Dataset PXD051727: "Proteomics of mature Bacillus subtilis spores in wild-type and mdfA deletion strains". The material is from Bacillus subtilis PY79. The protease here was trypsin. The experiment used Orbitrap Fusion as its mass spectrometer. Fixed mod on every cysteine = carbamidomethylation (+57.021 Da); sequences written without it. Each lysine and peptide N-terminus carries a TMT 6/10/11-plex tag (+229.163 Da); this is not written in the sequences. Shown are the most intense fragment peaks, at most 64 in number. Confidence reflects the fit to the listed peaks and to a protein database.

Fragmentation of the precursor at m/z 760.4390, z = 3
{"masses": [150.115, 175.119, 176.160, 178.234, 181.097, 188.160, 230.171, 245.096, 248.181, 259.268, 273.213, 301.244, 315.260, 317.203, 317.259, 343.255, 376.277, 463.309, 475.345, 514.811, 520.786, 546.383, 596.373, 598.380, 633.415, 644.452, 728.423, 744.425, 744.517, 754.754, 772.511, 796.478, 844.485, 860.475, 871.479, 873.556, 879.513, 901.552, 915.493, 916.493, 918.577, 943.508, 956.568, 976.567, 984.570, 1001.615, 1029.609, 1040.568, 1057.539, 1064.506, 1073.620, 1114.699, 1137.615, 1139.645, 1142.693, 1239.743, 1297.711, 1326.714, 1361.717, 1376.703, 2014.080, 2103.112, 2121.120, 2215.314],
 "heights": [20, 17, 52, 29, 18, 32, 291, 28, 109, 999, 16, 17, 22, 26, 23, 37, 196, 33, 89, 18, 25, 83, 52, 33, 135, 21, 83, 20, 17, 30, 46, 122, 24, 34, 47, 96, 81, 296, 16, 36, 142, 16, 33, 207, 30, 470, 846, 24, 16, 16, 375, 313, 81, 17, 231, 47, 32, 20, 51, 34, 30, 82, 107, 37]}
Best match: GKQEQIPPM(+15.99)YSAVK (high)
Backbone bonds with an ion: 12 of 13
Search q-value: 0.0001
Organism: Bacillus subtilis
Precursor neutral mass: 2278.295 Da
Annotation: b5 1029.609, a5 1001.615, y8-CH4SO 1073.620, a6 1114.699, b4 901.552, cleaved tag 230.171, b6 1142.693, y7-CH4SO 976.567, y1 376.277, y4 633.415, y5 796.478, a4 873.556, y2 475.345, y3 546.383, y6-CH4SO 879.513, y8 1137.615, b7 1239.743, b3 772.511, y7^2 520.786, y7 1040.568, b2 644.452, a3 744.517, y6 943.508